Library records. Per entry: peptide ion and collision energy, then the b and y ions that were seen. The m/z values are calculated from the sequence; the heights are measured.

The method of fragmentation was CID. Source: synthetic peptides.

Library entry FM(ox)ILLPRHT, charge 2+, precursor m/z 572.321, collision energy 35
510.278  999 <y4>
849.531  543 <y7>
736.446  428 <y6>
623.362  377 <y5>
521.279  365 <b4>
408.195  320 <b3>
634.363  319 <b5>
295.111  281 <b2>
512.792  194 <b8(2+)>
498.787  135 <y8(2+)>
425.269  50 <y7(2+)>
887.517  47 <b7>
413.226  29 <y3>
731.416  15 <b6>
257.124  12 <y2>
1024.576  7 <b8>
312.185  5 <y5(2+)>
444.262  3 <b7(2+)>
996.566  2 <y8>

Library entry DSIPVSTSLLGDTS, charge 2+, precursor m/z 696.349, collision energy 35
1076.547  999 <y11>
880.426  873 <y9>
1013.551  509 <b10>
512.271  481 <b5>
605.314  349 <y6>
793.394  321 <y8>
599.304  314 <b6>
492.230  290 <y5>
900.467  248 <b9>
316.150  243 <b3>
379.146  189 <y4>
787.383  178 <b8>
1189.631  162 <y12>
203.066  157 <b2>
1185.600  139 <b12>
413.203  126 <b4>
322.124  116 <y3>
979.494  111 <y10>
1070.573  102 <b11>
700.351  40 <b7>
1286.647  37 <b13>
207.098  34 <y2>
1276.663  5 <y13>
692.346  4 <y7>

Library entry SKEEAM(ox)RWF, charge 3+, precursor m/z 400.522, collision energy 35
517.740  999 <b8(2+)>
508.267  817 <y3>
166.086  505 <y1>
328.155  500 <y4(2+)>
655.302  399 <y4>
363.673  327 <y5(2+)>
474.219  288 <b4>
273.132  258 <b5(2+)>
556.763  199 <y8(2+)>
545.257  179 <b5>
424.700  174 <b7(2+)>
216.134  170 <b2>
492.716  169 <y7(2+)>
346.650  168 <b6(2+)>
352.166  116 <y2>
237.613  27 <b4(2+)>
726.339  22 <y5>
428.195  17 <y6(2+)>
254.637  14 <y3(2+)>
173.092  6 <b3(2+)>
692.292  4 <b6>
855.382  2 <y6>
848.393  2 <b7>

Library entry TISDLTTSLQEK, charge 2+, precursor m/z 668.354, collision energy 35
1121.568  999 <y10>
806.425  520 <y7>
705.378  315 <y6>
604.330  231 <y5>
517.298  132 <y4>
561.288  131 <y10(2+)>
530.282  125 <b5>
919.509  106 <y8>
215.139  100 <b2>
1034.536  98 <y9>
404.214  92 <y3>
631.330  87 <b6>
417.198  62 <b4>
1060.552  57 <b10>
732.377  47 <b7>
1189.595  40 <b11>
932.494  37 <b9>
819.409  36 <b8>
276.155  35 <y2>
302.171  26 <b3>
617.830  9 <y11(2+)>
460.258  4 <y8(2+)>
353.193  2 <y6(2+)>
1234.652  1 <y11>

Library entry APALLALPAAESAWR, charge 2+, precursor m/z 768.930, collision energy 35
887.437  999 <y8>
650.424  427 <b7>
1071.558  261 <y10>
1000.521  230 <y9>
537.340  174 <b6>
466.302  100 <b5>
1184.642  93 <y11>
353.218  36 <b4>
889.551  33 <b10>
519.267  25 <y4>
648.310  18 <y5>
719.347  17 <y6>
790.384  17 <y7>
1018.593  14 <b11>
1297.726  13 <y12>
733.412  12 <y14(2+)>
649.367  11 <y12(2+)>
818.513  10 <b9>
240.134  8 <b3>
747.476  7 <b8>
1368.763  7 <y13>
1176.662  6 <b13>
361.198  6 <y2>
432.235  6 <y3>
1362.742  5 <b14>
1105.625  4 <b12>
444.222  2 <y8(2+)>
684.885  1 <y13(2+)>
500.764  1 <y9(2+)>
592.825  1 <y11(2+)>
1465.816  1 <y14>

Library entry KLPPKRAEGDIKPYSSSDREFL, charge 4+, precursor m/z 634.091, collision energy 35
721.370  999 <y12(2+)>
546.812  861 <b10(2+)>
600.780  539 <y10(2+)>
732.375  410 <y19(3+)>
802.420  392 <y21(3+)>
1200.553  359 <y10>
603.354  255 <b11(2+)>
1201.627  210 <b21(2+)>
589.997  207 <b16(3+)>
940.437  175 <y8>
667.401  168 <b12(2+)>
242.186  147 <b2>
853.405  141 <y7>
801.420  130 <b21(3+)>
560.986  122 <b15(3+)>
564.314  118 <y4>
564.387  118 <b5>
807.394  111 <y14(2+)>
1092.616  100 <b10>
538.598  99 <y14(3+)>
619.007  86 <b17(3+)>
581.613  84 <y15(3+)>
657.325  78 <y17(3+)>
657.350  78 <b18(3+)>
664.828  74 <y11(2+)>
720.488  70 <b6>
679.341  55 <y5>
884.491  53 <b16(2+)>
797.459  49 <b14(2+)>
700.024  38 <y18(3+)>
1103.500  37 <y9>
552.254  35 <y9(2+)>
519.591  32 <y13(3+)>
445.270  32 <b12(3+)>
709.383  31 <b19(3+)>
907.434  29 <y16(2+)>
460.787  24 <b8(2+)>
340.174  23 <y5(2+)>
764.725  23 <y20(3+)>
791.525  22 <b7>
605.292  22 <y16(3+)>
427.206  19 <y7(2+)>
778.883  17 <y13(2+)>
489.298  15 <b9(2+)>
436.292  15 <b4>
481.249  14 <y12(3+)>
1441.732  14 <y12>
1205.700  14 <b11>
279.170  14 <y2>
339.239  14 <b3>
985.484  13 <y17(2+)>
985.521  13 <b18(2+)>
396.266  11 <b7(2+)>
360.748  8 <b6(2+)>
977.589  6 <b9>
402.572  6 <b11(3+)>
1063.571  5 <b19(2+)>
1049.532  5 <y18(2+)>
240.834  5 <b6(3+)>
1328.648  4 <y11>
1146.585  3 <y20(2+)>
408.213  3 <y3>
364.877  2 <b10(3+)>
264.513  1 <b7(3+)>
1430.848  1 <b13>

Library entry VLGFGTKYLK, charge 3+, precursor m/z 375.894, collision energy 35
457.261  999 <y8(2+)>
513.803  244 <y9(2+)>
213.160  76 <b2>
260.197  30 <y2>
147.113  9 <y1>
355.216  9 <y6(2+)>
490.284  6 <b9(2+)>
428.750  5 <y7(2+)>
270.181  4 <b3>
709.424  3 <y6>
423.260  2 <y3>
276.181  2 <y4(2+)>
326.705  2 <y5(2+)>
652.403  2 <y5>
433.742  2 <b8(2+)>
352.211  2 <b7(2+)>
474.271  1 <b5>
417.250  1 <b4>
551.355  1 <y4>
575.319  1 <b6>
212.134  1 <y3(2+)>
703.414  1 <b7>

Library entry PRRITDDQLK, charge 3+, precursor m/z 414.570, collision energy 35
427.728  999 <b7(2+)>
491.757  559 <b8(2+)>
370.214  465 <b6(2+)>
548.299  428 <b9(2+)>
388.255  100 <y3>
503.282  85 <y4>
147.113  77 <y1>
260.197  31 <y2>
618.309  23 <y5>
254.161  19 <b2>
205.635  19 <b3(2+)>
494.775  18 <y8(2+)>
312.701  16 <b5(2+)>
719.357  12 <y6>
854.448  7 <b7>
832.441  6 <y7>
360.182  4 <y6(2+)>
262.177  4 <b4(2+)>
739.421  3 <b6>
982.506  3 <b8>
252.145  2 <y4(2+)>
309.658  2 <y5(2+)>
624.394  1 <b5>
416.724  1 <y7(2+)>
988.542  1 <y8>

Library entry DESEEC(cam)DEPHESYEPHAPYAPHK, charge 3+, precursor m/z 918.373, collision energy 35
880.413  999 <y15(2+)>
712.378  359 <y6>
1082.463  341 <y18(2+)>
509.267  212 <y9(2+)>
1017.526  166 <y9>
783.415  150 <y7>
1736.586  130 <b14>
985.853  123 <b16(2+)>
1357.448  123 <b11>
994.294  120 <b8>
698.836  118 <y12(2+)>
1211.506  114 <y20(2+)>
944.934  106 <y16(2+)>
865.252  103 <b7>
831.887  86 <y14(2+)>
381.224  71 <y3>
1228.406  70 <b10>
655.320  66 <y11(2+)>
763.357  61 <y13(2+)>
590.194  57 <b5>
461.151  55 <b4>
1607.544  46 <b13>
750.225  44 <b6>
614.707  28 <b10(2+)>
1146.569  28 <y10>
452.262  27 <y4>
332.109  25 <b3>
615.325  25 <y5>
722.744  24 <b12(2+)>
1444.480  24 <b12>
1069.898  23 <b18(2+)>
1525.707  21 <y13>
1396.664  19 <y12>
679.228  16 <b11(2+)>
573.788  14 <y10(2+)>
1309.632  13 <y11>
1091.347  5 <b9>
284.172  5 <y2>
308.166  3 <y5(2+)>
1319.543  2 <y22(2+)>
392.211  2 <y7(2+)>
1662.766  2 <y14>
920.474  1 <y8>
1759.819  1 <y15>

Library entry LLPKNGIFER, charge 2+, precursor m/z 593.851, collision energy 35
480.767  999 <y8(2+)>
960.526  122 <y8>
735.378  113 <y6>
537.309  40 <y9(2+)>
736.472  37 <b7>
621.336  26 <y5>
432.240  18 <y7(2+)>
227.175  16 <b2>
566.366  16 <b5>
451.230  13 <y3>
863.473  12 <y7>
1012.583  10 <b9>
564.314  8 <y4>
175.119  7 <y1>
452.323  4 <b4>
304.162  4 <y2>
312.197  2 <b6(2+)>
623.388  1 <b6>
324.228  1 <b3>
368.193  1 <y6(2+)>
442.274  1 <b8(2+)>
883.540  1 <b8>
1073.610  1 <y9>
283.687  1 <b5(2+)>
311.171  1 <y5(2+)>

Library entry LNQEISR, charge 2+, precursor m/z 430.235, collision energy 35
632.336  999 <y5>
504.278  375 <y4>
228.134  354 <b2>
262.151  328 <y2>
375.235  276 <y3>
356.193  149 <b3>
746.379  138 <y6>
373.693  132 <y6(2+)>
485.235  112 <b4>
316.672  105 <y5(2+)>
598.320  78 <b5>
175.119  70 <y1>
685.352  25 <b6>

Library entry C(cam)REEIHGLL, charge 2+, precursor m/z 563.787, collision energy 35
498.240  999 <b8(2+)>
441.698  669 <b7(2+)>
413.187  292 <b6(2+)>
688.308  225 <b5>
825.367  131 <b6>
439.266  108 <y4>
575.224  107 <b4>
552.350  55 <y5>
882.389  26 <b7>
302.207  14 <y3>
446.182  12 <b3>
245.186  10 <y2>
810.436  10 <y7>
681.393  7 <y6>
317.139  6 <b2>
995.473  3 <b8>
405.721  2 <y7(2+)>
344.658  1 <b5(2+)>
288.116  1 <b4(2+)>
341.200  1 <y6(2+)>
220.137  1 <y4(2+)>